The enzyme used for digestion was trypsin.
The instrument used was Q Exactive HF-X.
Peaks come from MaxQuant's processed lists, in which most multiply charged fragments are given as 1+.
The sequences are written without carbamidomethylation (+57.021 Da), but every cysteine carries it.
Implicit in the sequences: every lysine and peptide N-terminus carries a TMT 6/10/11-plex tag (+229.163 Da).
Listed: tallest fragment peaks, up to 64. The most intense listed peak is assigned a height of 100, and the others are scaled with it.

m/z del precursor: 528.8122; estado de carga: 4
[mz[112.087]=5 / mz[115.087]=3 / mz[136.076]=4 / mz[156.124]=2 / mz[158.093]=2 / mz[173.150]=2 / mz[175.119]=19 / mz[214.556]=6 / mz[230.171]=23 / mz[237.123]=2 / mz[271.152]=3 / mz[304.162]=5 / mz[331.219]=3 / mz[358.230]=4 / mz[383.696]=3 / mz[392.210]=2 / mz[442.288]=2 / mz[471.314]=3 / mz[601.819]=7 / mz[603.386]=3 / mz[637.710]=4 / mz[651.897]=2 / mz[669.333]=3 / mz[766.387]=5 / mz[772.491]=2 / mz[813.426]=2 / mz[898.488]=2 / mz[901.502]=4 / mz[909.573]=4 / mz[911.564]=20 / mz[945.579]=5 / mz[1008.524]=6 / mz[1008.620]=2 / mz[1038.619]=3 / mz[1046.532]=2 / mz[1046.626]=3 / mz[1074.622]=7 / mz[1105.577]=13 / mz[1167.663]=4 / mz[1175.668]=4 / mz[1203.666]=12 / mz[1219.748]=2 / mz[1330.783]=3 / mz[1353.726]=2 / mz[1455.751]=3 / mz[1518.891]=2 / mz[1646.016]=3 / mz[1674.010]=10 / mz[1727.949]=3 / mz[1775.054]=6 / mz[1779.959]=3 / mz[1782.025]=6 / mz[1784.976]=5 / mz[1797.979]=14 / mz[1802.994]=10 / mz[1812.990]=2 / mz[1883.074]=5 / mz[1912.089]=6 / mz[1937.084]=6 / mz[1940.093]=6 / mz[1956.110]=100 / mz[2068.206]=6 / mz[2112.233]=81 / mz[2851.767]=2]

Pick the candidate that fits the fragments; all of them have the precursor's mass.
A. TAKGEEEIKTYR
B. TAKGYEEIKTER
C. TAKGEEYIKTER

TAKGEEEIKTYR, option A. A count of matched b and y ions gives 12 for A, 5 for B and 9 for C.

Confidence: 0.99
Fragment annotation: y1 (175.119), y5 (909.573), y6 (1038.619), y7 (1167.663), y9 (1353.726), y11 (1782.025), b1 (331.219), b5 (945.579), b6 (1074.622), b7 (1203.666), b9 (1674.010), b10 (1775.054), y1-17 (158.093), a6 (1046.626), a7 (1175.668), a9 (1646.016), prec (2112.233), immonium R-17 (112.087), immonium Y (136.076), tag ion (230.171)